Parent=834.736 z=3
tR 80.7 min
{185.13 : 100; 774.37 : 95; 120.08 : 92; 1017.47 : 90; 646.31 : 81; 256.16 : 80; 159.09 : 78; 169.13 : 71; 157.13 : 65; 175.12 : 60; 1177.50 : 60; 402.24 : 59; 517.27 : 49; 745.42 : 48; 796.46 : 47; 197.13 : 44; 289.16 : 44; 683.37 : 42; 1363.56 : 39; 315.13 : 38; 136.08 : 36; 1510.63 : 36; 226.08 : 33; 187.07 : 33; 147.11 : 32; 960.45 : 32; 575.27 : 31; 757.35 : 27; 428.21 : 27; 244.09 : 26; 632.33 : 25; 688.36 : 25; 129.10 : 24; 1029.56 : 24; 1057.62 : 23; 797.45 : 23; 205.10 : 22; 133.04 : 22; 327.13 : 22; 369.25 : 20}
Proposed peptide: ALAIGEQLPVFGEC(cam)GWQEDINR, probability 99%
Theoretical neutral mass: 2501.2009 Da
Share of listed intensity explained: 80%
Cleavages seen: 16 of 21
Source protein: Midasin (Mdn1, A2ANY6)
Protein positions: 2821-2842
Neutral mass: 2501.186 Da
Order not fixed by the main ion series: A1-L2, G5-Q7, P9-V10, G12-E13
What each peak is:
imm(F) 120.08
imm(C(cam)) 133.04
a2 157.13
imm(W) 159.09
int PV-CO 169.13
y1 175.12
b2 185.13
int GE 187.07
int PV 197.13
int FG 205.10
b3 256.16
y2 289.16
int GEQ 315.13
b4 369.25
y3 402.24
int IGEQ 428.21
y4 517.27
y5 646.31
b7 683.37
y6-NH3 757.35
y6 774.37
b8 796.46
y7 960.45
y8 1017.47
y9 1177.50
y11 1363.56
y12 1510.63

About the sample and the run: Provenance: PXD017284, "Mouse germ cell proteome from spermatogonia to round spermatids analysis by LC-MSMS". Species of origin: Mus musculus. The sample: material: male germ cells; fraction: fraction 2. For digestion, trypsin was used. Which instrument and fragmentation? Q Exactive HF and HCD.